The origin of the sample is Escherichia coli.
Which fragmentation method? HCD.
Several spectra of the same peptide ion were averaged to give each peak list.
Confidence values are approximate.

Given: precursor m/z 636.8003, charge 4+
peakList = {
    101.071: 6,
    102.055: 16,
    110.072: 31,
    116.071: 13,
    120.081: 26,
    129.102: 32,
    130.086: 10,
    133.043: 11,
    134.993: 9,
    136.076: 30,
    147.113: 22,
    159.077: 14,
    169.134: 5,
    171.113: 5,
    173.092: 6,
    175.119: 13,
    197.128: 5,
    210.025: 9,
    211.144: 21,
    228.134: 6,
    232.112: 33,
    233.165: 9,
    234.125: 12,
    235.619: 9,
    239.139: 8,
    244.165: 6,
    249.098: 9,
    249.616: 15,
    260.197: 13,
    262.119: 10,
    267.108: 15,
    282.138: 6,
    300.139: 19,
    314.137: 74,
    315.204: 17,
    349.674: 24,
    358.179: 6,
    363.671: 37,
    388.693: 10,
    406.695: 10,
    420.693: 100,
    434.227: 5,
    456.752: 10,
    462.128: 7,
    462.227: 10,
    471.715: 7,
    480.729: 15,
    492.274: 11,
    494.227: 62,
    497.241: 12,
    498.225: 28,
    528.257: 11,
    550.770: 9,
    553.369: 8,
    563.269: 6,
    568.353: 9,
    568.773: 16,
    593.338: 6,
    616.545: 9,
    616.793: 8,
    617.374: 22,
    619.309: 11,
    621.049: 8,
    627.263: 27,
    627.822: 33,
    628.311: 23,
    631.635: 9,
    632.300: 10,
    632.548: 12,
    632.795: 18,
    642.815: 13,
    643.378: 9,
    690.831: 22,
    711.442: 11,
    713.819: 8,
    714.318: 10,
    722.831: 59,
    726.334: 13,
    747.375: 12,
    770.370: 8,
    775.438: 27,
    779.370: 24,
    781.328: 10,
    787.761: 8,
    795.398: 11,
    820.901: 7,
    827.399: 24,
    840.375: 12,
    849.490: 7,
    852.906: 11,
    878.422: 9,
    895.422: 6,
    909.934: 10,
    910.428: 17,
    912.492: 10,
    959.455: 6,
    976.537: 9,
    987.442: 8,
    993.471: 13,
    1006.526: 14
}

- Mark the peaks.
  147.113: y1+ +K
260.197: y2+ +L
617.374: y5+ +PIM[Oxidation]
775.438: y7+ +GT
912.492: y8+ +H
456.752: y8++
492.274: y9++ +A
642.815: y12++ +ADD
722.831: y13++ +C[Carbamidomethyl]
779.370: y14++ +I
852.906: y15++ +F
909.934: y16++ +N
959.455: y17++ +V
498.225: b4+
249.616: b4++
627.263: b5+ +E
314.137: b5++
726.334: b6+ +V
363.671: b6++
840.375: b7+ +N
420.693: b7++
987.442: b8+ +F
494.227: b8++
550.770: b9++ +I
781.328: b13++
129.102: y1-H2O+
130.086: y1-NH3+
553.369: y5-CH4SO+
711.442: y7-CH4SO+
690.831: y13-CH4SO++
713.819: y13-H2O++
714.318: y13-NH3++
747.375: y14-CH4SO++
770.370: y14-H2O++
820.901: y15-CH4SO++
434.227: b4-CH4SO+
563.269: b5-CH4SO+
632.300: prec-H2O++++
632.548: prec-NH3++++
159.077: int. GT
211.144: int. PI
234.125: int. NF-CO
249.098: int. HE-H2O
262.119: int. NF
267.108: int. HE
358.179: int. PIM[Oxidation]
462.128: int. C[Carbamidomethyl]ADD
102.055: immonium E
110.072: immonium H
120.081: immonium F
133.043: immonium C(cam)
632.795: prec-NH3++++ iso1
910.428: y16++ iso1

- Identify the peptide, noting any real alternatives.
  M[Oxidation]RGHEVNFIC[Carbamidomethyl]ADDAHGTPIM[Oxidation]LK (confidence 99%)

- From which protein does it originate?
  Methionine--tRNA ligase (metG, P00959), residues 41 to 62.

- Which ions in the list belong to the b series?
  b4, b5, b6, b7, b8, b9 and b13.